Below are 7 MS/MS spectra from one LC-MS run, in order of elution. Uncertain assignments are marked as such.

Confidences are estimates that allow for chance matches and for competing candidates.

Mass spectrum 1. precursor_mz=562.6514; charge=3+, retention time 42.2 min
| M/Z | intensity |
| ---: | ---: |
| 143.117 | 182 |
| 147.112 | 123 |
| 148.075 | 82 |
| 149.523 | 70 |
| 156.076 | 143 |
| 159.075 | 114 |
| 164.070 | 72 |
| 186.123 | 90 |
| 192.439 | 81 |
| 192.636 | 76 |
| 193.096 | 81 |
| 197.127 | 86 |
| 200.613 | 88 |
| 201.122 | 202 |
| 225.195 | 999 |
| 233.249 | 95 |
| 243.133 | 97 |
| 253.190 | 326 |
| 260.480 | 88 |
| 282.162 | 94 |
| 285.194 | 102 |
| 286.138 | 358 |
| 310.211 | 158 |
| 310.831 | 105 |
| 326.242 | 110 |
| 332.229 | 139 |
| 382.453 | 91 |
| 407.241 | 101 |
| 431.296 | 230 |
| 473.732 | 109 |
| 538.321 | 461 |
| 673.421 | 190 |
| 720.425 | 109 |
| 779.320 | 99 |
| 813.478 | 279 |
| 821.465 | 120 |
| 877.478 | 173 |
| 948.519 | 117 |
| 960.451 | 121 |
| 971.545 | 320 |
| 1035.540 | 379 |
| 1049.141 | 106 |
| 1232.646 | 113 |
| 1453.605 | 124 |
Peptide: [Delta:H(2)C(2)]-IIGLDISAGM[Oxidation]LEVGKK (prob. 0.90)
Theoretical neutral mass: 1684.9433 Da | Mass error: -6.5 ppm
Annotated peaks:
m/z 147.112: y1
m/z 159.075: SA internal
m/z 186.123: GK internal
m/z 201.122: IS internal
m/z 225.195: a2
m/z 243.133: LE internal
m/z 253.190: b2
m/z 286.138: GLD internal
m/z 310.211: b3
m/z 332.229: y3
m/z 431.296: y4
m/z 538.321: b5
m/z 673.421: y6
m/z 720.425: b7-H2O
m/z 813.478: y8-CH4SO
m/z 877.478: y8
m/z 948.519: y9
m/z 971.545: y10-CH4SO
m/z 1035.540: y10

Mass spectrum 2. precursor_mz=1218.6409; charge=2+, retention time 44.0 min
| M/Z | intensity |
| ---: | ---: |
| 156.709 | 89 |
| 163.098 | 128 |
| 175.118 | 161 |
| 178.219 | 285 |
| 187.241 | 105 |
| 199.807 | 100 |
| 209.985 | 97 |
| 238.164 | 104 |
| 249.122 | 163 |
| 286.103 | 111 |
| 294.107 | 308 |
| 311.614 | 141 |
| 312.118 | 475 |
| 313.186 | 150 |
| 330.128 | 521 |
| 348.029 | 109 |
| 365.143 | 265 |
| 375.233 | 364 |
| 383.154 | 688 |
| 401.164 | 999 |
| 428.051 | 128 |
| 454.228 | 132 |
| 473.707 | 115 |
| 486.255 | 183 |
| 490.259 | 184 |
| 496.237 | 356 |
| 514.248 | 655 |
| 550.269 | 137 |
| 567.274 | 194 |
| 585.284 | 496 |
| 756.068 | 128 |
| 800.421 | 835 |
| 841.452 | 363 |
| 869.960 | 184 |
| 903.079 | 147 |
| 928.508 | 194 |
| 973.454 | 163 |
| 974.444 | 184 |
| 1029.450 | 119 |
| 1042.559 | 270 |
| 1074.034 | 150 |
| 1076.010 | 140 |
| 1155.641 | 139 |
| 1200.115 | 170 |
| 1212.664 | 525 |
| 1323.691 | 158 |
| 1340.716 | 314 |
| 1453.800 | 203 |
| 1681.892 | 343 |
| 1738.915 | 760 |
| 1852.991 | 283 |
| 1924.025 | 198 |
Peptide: [Acetyl]-ETGALAIGPMLQGLNKPVNDLSR (prob. 0.90)
Theoretical neutral mass: 2435.2842 Da | Mass error: -7.0 ppm
Annotated peaks:
m/z 175.118: y1
m/z 312.118: b3-H2O
m/z 313.186: GALA internal
m/z 330.128: b3
m/z 375.233: y3
m/z 383.154: b4-H2O
m/z 401.164: b4
m/z 486.255: a5
m/z 490.259: y4
m/z 496.237: b5-H2O
m/z 514.248: b5
m/z 567.274: b6-H2O
m/z 585.284: b6
m/z 800.421: y7
m/z 841.452: y15^2
m/z 869.960: y16^2
m/z 928.508: y8
m/z 1042.559: y9
m/z 1155.641: y10
m/z 1212.664: y11
m/z 1323.691: y12-NH3
m/z 1340.716: y12
m/z 1453.800: y13
m/z 1681.892: y15
m/z 1738.915: y16

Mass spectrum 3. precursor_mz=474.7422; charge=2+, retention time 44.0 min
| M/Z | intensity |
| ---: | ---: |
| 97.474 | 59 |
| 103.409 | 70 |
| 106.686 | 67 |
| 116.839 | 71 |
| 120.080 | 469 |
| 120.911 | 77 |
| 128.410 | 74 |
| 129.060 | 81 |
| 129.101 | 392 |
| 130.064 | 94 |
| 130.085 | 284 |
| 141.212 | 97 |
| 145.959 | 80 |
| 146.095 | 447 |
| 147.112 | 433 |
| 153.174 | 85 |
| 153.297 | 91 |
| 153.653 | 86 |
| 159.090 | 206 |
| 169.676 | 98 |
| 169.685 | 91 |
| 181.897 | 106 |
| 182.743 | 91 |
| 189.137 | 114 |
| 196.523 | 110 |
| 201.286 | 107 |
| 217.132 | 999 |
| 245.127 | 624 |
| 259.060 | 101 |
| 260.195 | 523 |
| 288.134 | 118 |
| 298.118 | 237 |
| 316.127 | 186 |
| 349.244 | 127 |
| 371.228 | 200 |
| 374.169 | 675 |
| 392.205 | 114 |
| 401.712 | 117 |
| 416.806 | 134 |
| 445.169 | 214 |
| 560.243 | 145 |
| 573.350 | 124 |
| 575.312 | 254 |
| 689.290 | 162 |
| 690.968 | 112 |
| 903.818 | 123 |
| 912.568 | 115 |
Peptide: [Delta:H(2)C(2)]-FAEWELK (prob. 0.90)
Theoretical neutral mass: 947.4753 Da | Mass error: -5.7 ppm
Annotated peaks:
m/z 120.080: Imm-F
m/z 129.101: y1-H2O
m/z 130.085: y1-NH3
m/z 146.095: a1
m/z 147.112: y1
m/z 159.090: Imm-W
m/z 217.132: a2
m/z 245.127: b2
m/z 260.195: y2
m/z 288.134: EW-CO internal
m/z 298.118: EW-H2O internal
m/z 316.127: EW internal
m/z 371.228: y3-H2O
m/z 374.169: b3
m/z 445.169: EWE internal
m/z 560.243: b4
m/z 575.312: y4
m/z 689.290: b5

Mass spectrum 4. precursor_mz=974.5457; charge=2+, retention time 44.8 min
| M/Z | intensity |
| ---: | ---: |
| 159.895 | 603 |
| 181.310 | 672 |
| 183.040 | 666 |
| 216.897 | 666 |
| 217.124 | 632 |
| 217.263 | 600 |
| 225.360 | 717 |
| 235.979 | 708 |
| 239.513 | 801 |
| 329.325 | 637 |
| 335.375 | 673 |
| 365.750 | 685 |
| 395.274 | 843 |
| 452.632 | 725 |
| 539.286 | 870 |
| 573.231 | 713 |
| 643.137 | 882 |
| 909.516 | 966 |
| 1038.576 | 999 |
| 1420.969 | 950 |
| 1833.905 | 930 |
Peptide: EIQPKDVVLYGFGRIGR selected as M+1 (prob. 0.40); other (prob. 0.60)
Annotated peaks:
m/z 909.516: b8
m/z 1038.576: y9

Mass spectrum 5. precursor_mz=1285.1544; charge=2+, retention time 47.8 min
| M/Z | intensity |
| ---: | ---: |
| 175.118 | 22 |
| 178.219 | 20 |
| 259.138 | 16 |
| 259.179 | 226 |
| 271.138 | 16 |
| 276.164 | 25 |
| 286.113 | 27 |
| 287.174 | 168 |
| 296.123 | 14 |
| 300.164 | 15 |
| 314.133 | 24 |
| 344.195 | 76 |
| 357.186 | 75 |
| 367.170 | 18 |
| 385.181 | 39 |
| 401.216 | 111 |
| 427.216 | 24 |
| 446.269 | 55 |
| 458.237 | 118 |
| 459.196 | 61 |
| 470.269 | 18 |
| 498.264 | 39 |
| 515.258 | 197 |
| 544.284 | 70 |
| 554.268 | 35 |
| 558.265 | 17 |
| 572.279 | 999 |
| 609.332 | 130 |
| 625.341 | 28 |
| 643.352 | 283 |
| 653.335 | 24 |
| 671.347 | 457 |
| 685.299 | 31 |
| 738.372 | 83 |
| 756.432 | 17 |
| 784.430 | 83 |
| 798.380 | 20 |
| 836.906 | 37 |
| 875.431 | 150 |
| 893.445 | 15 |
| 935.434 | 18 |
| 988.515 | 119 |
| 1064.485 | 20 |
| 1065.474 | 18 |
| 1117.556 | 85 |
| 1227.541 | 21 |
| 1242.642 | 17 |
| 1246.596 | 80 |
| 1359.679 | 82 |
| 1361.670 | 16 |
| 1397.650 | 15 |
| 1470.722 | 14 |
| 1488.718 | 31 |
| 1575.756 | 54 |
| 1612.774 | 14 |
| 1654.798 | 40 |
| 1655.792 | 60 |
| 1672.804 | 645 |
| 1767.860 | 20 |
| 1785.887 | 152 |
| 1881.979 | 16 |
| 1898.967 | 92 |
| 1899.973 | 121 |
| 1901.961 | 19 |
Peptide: [Delta:H(2)C(2)]-IFGGGGGVILPSEIEELHEYGITR (prob. 0.90)
Theoretical neutral mass: 2568.3224 Da | Mass error: -11.0 ppm
Annotated peaks:
m/z 175.118: y1
m/z 259.138: y2-NH3
m/z 259.179: a2
m/z 271.138: GGGV internal
m/z 276.164: y2
m/z 287.174: b2
m/z 296.123: PSE-H2O internal
m/z 314.133: PSE internal
m/z 344.195: b3
m/z 401.216: b4
m/z 427.216: LPSE internal
m/z 446.269: y4
m/z 458.237: b5
m/z 515.258: b6
m/z 544.284: a7
m/z 554.268: b7-H2O
m/z 572.279: b7
m/z 609.332: y5
m/z 643.352: a8
m/z 653.335: b8-H2O
m/z 671.347: b8
m/z 685.299: PSEIEE internal
m/z 738.372: y6
m/z 756.432: a9
m/z 784.430: b9
m/z 836.906: y14^2
m/z 875.431: y7
m/z 893.445: y15^2
m/z 988.515: y8
m/z 1117.556: y9
m/z 1246.596: y10
m/z 1359.679: y11
m/z 1470.722: y12-H2O
m/z 1488.718: y12
m/z 1575.756: y13
m/z 1654.798: y14-H2O
m/z 1655.792: y14-NH3
m/z 1672.804: y14
m/z 1785.887: y15
m/z 1898.967: y16
m/z 1899.973: y16 iso1

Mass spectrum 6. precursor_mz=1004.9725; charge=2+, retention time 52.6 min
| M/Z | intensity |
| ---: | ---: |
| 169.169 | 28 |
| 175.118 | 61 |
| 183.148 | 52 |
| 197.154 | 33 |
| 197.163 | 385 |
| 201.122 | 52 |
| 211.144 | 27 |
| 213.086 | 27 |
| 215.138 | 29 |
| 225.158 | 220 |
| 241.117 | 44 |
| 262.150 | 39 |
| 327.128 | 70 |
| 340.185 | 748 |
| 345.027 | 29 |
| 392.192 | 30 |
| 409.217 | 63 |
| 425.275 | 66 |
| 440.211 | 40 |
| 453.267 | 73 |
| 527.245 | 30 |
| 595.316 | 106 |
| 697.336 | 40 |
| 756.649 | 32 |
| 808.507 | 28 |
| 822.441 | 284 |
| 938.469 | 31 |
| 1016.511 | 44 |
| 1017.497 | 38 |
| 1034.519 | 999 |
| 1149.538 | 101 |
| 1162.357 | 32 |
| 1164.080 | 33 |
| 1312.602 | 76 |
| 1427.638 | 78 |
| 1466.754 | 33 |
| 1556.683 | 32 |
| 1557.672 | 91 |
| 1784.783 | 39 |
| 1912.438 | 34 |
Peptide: [Delta:H(2)C(2)]-VVDIEDYDPDNLSVFSR (prob. 0.90)
Theoretical neutral mass: 2007.9426 Da | Mass error: -6.0 ppm
Annotated peaks:
m/z 175.118: y1
m/z 197.163: a2
m/z 201.122: LS internal
m/z 213.086: DP internal
m/z 225.158: b2
m/z 262.150: y2
m/z 327.128: PDN internal
m/z 340.185: b3
m/z 392.192: y3-NH3
m/z 409.217: y3
m/z 425.275: a4
m/z 440.211: PDNL internal
m/z 453.267: b4
m/z 527.245: PDNLS internal
m/z 595.316: y5
m/z 697.336: b6
m/z 822.441: y7
m/z 1016.511: y9-H2O
m/z 1017.497: y9-NH3
m/z 1034.519: y9
m/z 1149.538: y10
m/z 1312.602: y11
m/z 1427.638: y12
m/z 1556.683: y13
m/z 1784.783: y15

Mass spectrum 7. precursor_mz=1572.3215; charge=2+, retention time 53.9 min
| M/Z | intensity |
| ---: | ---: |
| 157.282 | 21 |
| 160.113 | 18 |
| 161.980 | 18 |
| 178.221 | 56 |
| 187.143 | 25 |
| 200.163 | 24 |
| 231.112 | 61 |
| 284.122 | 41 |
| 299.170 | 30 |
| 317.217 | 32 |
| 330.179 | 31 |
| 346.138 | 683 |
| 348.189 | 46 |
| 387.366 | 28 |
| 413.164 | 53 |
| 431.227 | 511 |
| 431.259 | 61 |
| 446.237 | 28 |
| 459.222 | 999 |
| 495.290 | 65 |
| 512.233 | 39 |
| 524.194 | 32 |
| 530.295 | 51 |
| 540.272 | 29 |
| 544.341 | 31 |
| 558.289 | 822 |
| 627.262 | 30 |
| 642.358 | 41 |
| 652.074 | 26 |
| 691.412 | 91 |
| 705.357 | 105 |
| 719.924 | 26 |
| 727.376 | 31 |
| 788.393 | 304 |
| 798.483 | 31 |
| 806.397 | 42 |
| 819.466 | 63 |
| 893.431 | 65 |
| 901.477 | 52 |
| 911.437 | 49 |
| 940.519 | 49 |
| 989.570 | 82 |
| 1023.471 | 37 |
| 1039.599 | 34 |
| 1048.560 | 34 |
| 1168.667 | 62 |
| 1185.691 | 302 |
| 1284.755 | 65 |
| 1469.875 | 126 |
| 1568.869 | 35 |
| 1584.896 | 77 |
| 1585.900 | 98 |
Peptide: [Delta:H(2)C(2)]-FGDIVFTIEPADEVDGKVPVGLQFINAVK (prob. 0.90)
Theoretical neutral mass: 3142.6591 Da | Mass error: -9.7 ppm
Annotated peaks:
m/z 231.112: b2
m/z 284.122: PAD internal
m/z 299.170: GLQ internal
m/z 317.217: y3
m/z 330.179: VFT-H2O internal
m/z 346.138: b3
m/z 348.189: VFT internal
m/z 413.164: EPAD internal
m/z 431.227: a4
m/z 431.259: y4
m/z 446.237: GLQF internal
m/z 459.222: b4
m/z 495.290: PVGLQ internal
m/z 512.233: PADEV internal
m/z 530.295: a5
m/z 540.272: b5-H2O
m/z 544.341: y5
m/z 558.289: b5
m/z 627.262: PADEVD internal
m/z 642.358: PVGLQF internal
m/z 691.412: y6
m/z 705.357: b6
m/z 788.393: b7-H2O
m/z 806.397: b7
m/z 819.466: y7
m/z 901.477: b8-H2O
m/z 989.570: y9
m/z 1048.560: y20^2
m/z 1168.667: y11-NH3
m/z 1185.691: y11
m/z 1284.755: y12
m/z 1469.875: y14
m/z 1584.896: y15
m/z 1585.900: y15 iso1

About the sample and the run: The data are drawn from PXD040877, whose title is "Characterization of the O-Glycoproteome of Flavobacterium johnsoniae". In terms of species, the sample is from Flavobacterium johnsoniae UW101. Sample conditions: strain: UW101; material: soluble fraction; extract: SDS-PAGE gel bands, trypsin digest. The proteins had been digested by trypsin. The mass spectrometer used for acquisition was Orbitrap Fusion Lumos.